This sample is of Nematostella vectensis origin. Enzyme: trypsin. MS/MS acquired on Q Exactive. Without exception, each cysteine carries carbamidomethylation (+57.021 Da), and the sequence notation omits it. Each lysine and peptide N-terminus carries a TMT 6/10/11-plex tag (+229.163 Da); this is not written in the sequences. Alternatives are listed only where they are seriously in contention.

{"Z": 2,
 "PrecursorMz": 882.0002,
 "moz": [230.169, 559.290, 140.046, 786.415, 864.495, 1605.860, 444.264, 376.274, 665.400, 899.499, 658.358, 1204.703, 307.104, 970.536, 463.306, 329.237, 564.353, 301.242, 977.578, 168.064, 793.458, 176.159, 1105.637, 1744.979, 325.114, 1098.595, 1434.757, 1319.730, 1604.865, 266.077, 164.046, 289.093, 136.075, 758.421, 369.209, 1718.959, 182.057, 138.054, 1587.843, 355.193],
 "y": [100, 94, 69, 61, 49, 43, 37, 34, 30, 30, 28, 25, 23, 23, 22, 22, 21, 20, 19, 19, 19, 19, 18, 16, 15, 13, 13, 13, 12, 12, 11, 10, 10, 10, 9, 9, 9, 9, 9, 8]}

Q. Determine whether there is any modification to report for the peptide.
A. Modifications to report: none.

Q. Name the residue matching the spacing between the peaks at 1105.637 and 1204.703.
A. The gap is 99.066, which matches valine (V), residue mass 99.068.

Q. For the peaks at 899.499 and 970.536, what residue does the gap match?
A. Taking the difference yields 71.037, in agreement with alanine (A), residue mass 71.037.

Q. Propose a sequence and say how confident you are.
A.
1. VDDVQIAQTTSK, probability 99%

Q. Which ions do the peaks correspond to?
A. 230.169 [intact tag], 301.242 [a1], 329.237 [b1], 376.274 [y1], 444.264 [b2], 463.306 [y2], 559.290 [b3], 564.353 [y3], 658.358 [b4], 665.400 [y4], 758.421 [a5], 786.415 [b5], 793.458 [y5], 864.495 [y6], 899.499 [b6], 970.536 [b7], 977.578 [y7], 1098.595 [b8], 1105.637 [y8], 1204.703 [y9], 1319.730 [y10], 1434.757 [y11]